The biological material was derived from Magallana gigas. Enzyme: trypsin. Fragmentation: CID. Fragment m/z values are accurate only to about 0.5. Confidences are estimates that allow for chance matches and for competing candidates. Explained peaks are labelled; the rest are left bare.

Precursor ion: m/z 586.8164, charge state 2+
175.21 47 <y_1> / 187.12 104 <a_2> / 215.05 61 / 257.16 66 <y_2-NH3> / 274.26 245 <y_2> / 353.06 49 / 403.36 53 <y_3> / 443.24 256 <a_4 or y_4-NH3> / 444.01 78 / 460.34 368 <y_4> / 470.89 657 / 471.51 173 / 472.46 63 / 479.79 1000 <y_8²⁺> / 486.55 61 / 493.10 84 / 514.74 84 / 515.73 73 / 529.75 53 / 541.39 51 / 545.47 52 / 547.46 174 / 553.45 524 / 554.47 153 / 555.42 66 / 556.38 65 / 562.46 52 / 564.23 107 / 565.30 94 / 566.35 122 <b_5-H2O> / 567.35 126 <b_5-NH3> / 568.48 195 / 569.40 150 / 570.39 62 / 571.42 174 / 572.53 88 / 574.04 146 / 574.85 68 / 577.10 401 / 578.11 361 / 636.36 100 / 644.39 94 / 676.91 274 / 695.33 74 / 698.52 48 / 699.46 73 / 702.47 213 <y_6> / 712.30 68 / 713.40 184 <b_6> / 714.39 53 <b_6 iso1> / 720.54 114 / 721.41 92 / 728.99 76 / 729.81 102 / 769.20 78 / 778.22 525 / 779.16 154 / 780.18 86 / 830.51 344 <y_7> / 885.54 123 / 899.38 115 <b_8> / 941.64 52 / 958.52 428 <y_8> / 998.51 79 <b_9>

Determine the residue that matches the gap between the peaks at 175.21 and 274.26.
For a gap of 99.05, the match is valine (V), with residue mass 99.07.

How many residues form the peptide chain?
A total of 10 residues.

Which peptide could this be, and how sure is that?
TIQQIEGEVR
Estimated confidence: 99%

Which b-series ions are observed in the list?
b6, b8 and b9.